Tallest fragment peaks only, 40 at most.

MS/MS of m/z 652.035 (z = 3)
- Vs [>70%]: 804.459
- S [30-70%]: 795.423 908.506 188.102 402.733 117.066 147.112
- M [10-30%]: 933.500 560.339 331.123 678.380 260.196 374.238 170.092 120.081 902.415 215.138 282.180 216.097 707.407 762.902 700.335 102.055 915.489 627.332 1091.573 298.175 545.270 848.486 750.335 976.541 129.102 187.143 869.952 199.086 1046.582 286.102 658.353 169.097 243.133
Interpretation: ITDPLSPALIEPFSVNIK
Confidence in the match: 99%
PTMs: none
Calculated mass: 1953.0823 Da
Intensity explained: 65%
Bond coverage: 11 of 17
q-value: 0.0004
Neutral mass: 1953.083 Da
Specificity: one end was not made by the enzyme
Ion assignments: 147.11 y1 | 260.20 y2 | 374.24 y3 | 560.34 y5 | 707.41 y6 | 804.46 y7 | 402.73 y7++ | 933.50 y8 | 1046.58 y9 | 215.14 b2 | 627.33 b6 | 795.42 b8 | 908.51 b9 | 129.10 y1-H2O | 915.49 y8-H2O | 187.14 a2 | 169.10 int PA | 243.13 int IE | 282.18 int PAL | 298.18 int PLS | 545.27 int PFSVN | 658.35 int PFSVNI | 102.06 imm(E) | 120.08 imm(F)

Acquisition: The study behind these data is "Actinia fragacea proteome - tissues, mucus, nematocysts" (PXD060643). Sample: Actinia fragacea. Experimental condition: material: nematocysts; extract: SDT buffer protein extract, trypsin digest. Cleaved with trypsin. Recorded on Q Exactive HF.